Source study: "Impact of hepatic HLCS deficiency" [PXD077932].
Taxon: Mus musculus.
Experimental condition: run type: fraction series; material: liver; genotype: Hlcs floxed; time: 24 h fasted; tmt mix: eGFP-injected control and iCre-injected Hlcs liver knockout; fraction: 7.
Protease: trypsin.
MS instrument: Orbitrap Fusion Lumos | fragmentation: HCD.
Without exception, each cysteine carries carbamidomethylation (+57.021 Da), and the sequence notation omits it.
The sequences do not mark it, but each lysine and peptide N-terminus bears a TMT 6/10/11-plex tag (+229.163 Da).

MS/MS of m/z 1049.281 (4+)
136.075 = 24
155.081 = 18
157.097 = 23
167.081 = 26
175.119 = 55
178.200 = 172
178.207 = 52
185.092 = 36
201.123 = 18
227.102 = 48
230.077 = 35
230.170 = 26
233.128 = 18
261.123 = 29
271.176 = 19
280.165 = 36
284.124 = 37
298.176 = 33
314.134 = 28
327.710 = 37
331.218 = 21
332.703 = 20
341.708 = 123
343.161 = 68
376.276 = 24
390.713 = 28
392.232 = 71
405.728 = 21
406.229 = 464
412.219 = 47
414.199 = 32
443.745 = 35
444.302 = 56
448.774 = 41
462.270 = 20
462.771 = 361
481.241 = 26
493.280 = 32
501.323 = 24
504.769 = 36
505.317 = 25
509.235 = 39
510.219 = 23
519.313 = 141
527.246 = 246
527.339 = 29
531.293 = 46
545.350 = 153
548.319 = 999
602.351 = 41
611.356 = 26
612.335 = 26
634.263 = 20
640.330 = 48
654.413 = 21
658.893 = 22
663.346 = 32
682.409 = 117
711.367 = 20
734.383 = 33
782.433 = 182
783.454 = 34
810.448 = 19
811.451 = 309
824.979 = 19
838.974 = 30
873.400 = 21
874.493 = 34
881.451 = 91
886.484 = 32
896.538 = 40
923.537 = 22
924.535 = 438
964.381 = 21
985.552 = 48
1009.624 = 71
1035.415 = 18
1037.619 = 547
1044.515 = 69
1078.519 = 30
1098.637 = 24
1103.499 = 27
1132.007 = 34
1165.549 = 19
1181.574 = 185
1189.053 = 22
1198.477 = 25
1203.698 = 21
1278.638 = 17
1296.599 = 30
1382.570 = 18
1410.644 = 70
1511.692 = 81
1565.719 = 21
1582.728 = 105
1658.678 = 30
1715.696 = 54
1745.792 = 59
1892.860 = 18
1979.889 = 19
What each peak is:
175.119 y1 +R
548.319 y4 +PYL
663.346 y5 +D
734.383 y6 +A
881.451 y7 +F
1044.515 y8 +Y
1181.574 y9 +H
1296.599 y10 +D
1410.644 y11 +N
1511.692 y12 +T
1582.728 y13 +A
1745.792 y14 +Y
873.400 y14^2+
1892.860 y15 +F
1979.889 y16 +S
1103.499 y18^2+ +PE
1132.007 y19^2+ +G
331.218 b1 +T
444.302 b2 +I
545.350 b3 +T
682.409 b4 +H
341.708 b4^2+
811.451 b5 +E
406.229 b5^2+
924.535 b6 +L
462.771 b6^2+
1037.619 b7 +L
519.313 b7^2+
611.356 b9^2+ +PS
782.433 b12^2+ +IND
838.974 b13^2+ +I
874.493 b14^2+ +A
271.176 y2-NH3
531.293 y4-NH3
527.339 b3-H2O
332.703 b4-H2O^2+
1203.698 b9-H2O
602.351 b9-H2O^2+
658.893 b10-H2O^2+
654.413 a4
783.454 a5
896.538 a6
1009.624 a7
155.081 int GP
157.097 int PS-CO
167.081 int PS-H2O
185.092 int PS
201.123 int SI
227.102 int PE
230.077 int ND
233.128 int PY-CO
261.123 int PY
280.165 int LPS-H2O
284.124 int GPE
298.176 int LPS
314.134 int PES
343.161 int IND
412.219 int PSIN
414.199 int NDIA
481.241 int ITHE
493.280 int HELL
527.246 int PSIND
640.330 int PSINDI
136.075 Imm-Y
230.170 cleaved tag
Ranking:
1. TITHELLPSINDIAAIGPESFYATNDHYFADPYLR: 99%
Elemental formula: C190[13C]4H286N45[15N]O58 | Explained intensity: 84% | Cleavages seen: 27 of 34 | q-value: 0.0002 | Protein match: Serum paraoxonase/arylesterase 1 (Pon1, P52430) | Location: 158-192 | Organism: Mus musculus